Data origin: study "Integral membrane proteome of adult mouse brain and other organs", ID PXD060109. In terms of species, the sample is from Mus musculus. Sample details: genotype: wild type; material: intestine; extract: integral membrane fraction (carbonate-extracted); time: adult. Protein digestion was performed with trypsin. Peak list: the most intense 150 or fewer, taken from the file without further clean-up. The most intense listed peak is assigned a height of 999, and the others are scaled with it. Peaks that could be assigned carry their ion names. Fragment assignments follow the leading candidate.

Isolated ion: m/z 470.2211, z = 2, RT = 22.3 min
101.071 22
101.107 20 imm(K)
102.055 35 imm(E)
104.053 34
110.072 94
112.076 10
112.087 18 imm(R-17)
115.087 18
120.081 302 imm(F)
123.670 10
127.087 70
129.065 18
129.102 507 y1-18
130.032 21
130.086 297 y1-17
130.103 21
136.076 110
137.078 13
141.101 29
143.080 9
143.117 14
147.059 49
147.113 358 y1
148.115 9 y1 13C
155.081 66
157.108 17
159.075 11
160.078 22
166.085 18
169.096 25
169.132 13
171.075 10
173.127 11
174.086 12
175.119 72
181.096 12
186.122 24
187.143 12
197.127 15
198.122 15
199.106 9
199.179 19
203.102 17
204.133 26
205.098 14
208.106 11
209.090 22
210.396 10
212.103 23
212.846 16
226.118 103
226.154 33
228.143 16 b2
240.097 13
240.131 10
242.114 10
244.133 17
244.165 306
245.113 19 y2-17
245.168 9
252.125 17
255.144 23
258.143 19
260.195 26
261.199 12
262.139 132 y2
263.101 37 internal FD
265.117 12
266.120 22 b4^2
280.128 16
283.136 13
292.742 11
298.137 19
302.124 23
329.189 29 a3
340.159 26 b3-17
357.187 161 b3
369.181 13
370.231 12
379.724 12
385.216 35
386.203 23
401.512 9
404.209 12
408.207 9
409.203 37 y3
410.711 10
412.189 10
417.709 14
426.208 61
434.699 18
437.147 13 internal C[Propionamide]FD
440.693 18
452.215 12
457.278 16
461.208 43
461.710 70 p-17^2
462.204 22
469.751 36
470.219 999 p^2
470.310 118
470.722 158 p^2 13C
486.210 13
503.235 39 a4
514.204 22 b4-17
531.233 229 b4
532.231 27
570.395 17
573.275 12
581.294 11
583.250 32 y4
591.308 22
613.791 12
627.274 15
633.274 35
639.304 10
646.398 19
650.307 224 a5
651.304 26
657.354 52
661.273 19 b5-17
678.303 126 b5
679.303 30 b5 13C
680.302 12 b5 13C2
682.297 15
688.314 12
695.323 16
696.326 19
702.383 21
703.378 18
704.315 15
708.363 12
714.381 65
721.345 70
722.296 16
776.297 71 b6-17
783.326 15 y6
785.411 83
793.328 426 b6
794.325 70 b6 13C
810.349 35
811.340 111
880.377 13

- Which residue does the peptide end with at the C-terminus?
  It is lysine (K).

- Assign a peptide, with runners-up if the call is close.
  RAEC[Propionamide]FDK
Confidence: very likely, 90%
Competing matches: n/a